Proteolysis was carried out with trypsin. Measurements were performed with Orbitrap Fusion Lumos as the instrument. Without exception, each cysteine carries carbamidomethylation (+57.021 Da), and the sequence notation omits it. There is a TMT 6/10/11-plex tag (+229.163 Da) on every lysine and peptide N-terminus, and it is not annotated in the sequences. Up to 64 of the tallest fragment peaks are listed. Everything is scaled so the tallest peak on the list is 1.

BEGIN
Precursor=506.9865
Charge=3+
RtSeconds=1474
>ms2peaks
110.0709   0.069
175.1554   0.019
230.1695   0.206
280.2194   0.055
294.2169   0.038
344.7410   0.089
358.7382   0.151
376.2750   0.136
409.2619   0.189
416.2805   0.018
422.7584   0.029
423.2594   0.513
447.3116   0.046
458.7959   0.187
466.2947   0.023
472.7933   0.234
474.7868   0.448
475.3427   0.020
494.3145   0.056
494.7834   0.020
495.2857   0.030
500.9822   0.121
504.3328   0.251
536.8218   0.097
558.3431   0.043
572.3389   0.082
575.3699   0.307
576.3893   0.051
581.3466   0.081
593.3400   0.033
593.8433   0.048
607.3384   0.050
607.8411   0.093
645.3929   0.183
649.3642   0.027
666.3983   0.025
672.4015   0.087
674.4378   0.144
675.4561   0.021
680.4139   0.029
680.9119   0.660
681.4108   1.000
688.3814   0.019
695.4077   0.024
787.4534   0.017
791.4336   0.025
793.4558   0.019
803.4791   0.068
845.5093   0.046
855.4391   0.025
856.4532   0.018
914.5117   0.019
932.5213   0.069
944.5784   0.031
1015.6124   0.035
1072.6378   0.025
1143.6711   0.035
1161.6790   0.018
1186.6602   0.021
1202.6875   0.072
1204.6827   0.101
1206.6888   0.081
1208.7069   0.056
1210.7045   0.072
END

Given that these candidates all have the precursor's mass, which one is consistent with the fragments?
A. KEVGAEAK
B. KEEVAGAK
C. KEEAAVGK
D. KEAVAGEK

B, peptide KEEVAGAK. Tally of matched b and y ions: 10 for A, 18 for B, 10 for C and 7 for D.

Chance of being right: 0.99
Identified fragments: 423.2594 -> b3(2+), 575.3699 -> y4, 504.3328 -> y3, 472.7933 -> b4(2+), 230.1695 -> cleaved tag, 358.7382 -> b2(2+), 674.4378 -> y5, 376.2750 -> y1, 500.9822 -> parent-18(3+), 536.8218 -> b6(2+), 572.3389 -> b7(2+), 932.5213 -> y7, 803.4791 -> y6, 845.5093 -> b3, 447.3116 -> y2, 558.3431 -> y4-17, 294.2169 -> b1(2+), 1143.6711 -> b7, 1015.6124 -> b5, 944.5784 -> b4, 1072.6378 -> b6, 914.5117 -> y7-18